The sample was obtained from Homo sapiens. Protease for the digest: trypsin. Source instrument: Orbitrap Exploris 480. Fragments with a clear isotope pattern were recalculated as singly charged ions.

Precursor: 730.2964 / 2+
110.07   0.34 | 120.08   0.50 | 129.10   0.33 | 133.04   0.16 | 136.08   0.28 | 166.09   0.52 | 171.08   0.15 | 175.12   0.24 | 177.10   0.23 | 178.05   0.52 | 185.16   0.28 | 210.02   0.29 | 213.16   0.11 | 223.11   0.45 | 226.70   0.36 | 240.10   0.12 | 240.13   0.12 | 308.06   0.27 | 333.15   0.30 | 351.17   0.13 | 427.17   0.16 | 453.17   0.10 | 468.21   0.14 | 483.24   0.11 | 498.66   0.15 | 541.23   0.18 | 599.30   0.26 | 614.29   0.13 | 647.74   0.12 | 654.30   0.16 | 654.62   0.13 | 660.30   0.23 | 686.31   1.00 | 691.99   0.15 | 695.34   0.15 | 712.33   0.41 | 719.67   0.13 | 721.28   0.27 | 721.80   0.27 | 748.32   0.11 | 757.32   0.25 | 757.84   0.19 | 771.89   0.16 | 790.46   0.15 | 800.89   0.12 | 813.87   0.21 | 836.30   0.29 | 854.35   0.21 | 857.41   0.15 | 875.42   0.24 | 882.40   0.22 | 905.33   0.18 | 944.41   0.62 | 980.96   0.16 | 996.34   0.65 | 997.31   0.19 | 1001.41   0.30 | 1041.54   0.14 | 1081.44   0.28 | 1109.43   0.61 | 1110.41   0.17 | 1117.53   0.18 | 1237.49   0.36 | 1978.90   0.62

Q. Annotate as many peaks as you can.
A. b8 (996.34), b9 (1109.43), y1 (166.09), imm(F) (120.08), y2 (223.11), b10 (1237.49), y3-H2O (333.15), b7 (836.30), b6 (721.28), imm(C(cam)) (133.04), b8++ (498.66), y3 (351.17), b2-H2O (240.13), b11++ (647.74)

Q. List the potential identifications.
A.
- KESESC[Carbamidomethyl]DC[Carbamidomethyl]LQGF (99%)

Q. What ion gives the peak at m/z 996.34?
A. The peak at m/z 996.34 is b8: the first 8 residues (KESESCDC), charge 1+.

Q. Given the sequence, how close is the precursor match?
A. From the calculated m/z, 730.2950, an error of +1.9 ppm follows.

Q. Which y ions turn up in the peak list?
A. y1, y2 and y3.

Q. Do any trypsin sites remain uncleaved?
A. The peptide has 1, after K1.